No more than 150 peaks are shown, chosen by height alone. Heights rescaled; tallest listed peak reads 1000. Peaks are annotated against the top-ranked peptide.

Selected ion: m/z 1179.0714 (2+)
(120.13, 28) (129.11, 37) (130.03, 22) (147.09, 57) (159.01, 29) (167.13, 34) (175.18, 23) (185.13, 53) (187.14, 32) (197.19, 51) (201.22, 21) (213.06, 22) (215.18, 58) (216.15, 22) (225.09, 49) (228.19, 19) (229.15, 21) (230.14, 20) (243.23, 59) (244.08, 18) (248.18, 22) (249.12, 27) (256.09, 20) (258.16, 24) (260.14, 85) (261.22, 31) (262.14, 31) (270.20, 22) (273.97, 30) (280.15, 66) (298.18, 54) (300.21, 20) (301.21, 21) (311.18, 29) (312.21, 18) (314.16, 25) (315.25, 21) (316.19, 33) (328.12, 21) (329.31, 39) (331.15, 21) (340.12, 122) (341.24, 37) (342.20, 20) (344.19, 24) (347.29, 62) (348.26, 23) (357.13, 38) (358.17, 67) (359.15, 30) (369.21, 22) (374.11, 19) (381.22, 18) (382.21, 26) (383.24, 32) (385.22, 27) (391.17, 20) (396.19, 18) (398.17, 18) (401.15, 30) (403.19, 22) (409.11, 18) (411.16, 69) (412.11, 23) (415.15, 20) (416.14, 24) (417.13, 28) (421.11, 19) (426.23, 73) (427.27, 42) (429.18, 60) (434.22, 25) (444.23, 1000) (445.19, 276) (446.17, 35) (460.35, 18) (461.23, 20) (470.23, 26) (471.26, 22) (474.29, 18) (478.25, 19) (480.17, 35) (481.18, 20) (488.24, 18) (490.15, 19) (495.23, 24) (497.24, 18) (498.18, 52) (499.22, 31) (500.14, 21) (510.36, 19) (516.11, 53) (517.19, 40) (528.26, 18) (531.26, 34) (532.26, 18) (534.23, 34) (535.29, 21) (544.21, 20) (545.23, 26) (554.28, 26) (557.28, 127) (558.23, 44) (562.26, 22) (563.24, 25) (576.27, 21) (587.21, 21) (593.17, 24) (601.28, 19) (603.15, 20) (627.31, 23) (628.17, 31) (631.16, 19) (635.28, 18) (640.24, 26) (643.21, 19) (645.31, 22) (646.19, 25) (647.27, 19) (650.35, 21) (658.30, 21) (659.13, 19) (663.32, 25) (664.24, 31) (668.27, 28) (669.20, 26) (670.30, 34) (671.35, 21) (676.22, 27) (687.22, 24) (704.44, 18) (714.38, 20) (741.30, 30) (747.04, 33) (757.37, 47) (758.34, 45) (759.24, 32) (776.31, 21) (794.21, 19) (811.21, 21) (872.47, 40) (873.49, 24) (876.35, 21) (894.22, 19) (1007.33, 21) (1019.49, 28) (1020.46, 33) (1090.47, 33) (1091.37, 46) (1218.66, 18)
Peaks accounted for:
- y1, 147.09
- y2, 260.14
- y3, 347.29
- y4, 444.23
- y5, 557.28
- y7, 757.37
- y8, 872.47
- y9, 1019.49
- b3, 358.17
- b4, 429.18
- b5, 516.11
- b6, 676.22
- y1-H2O, 129.11
- y4-H2O, 426.23
- b2-H2O, 225.09
- b3-H2O, 340.12
- b4-H2O, 411.16
- b5-H2O, 498.18
- b9-H2O, 1007.33
- a2, 215.18
- a4, 401.15
- imm(F), 120.13
- b4-H2O M+1, 412.11
- y4 M+1, 445.19
- y5 M+1, 558.23
- y8 M+1, 873.49
First choice: EIDASC(cam)TFTNQAFDSLIPSLK
Confidence: firm
Modified residues: carbamidomethylation on C6; Formula: C103H161N25O36S; Bonds covered: 12 of 20; Observed mass: 2356.128 Da

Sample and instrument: The sample was obtained from Salmonella phage SPN3US. Sample conditions: material: cells; medium: M9CA medium with glucose. Protease for the digest: trypsin. The data come from Orbitrap Fusion Lumos. Fragment masses are of low resolution, good to about 0.5 m/z.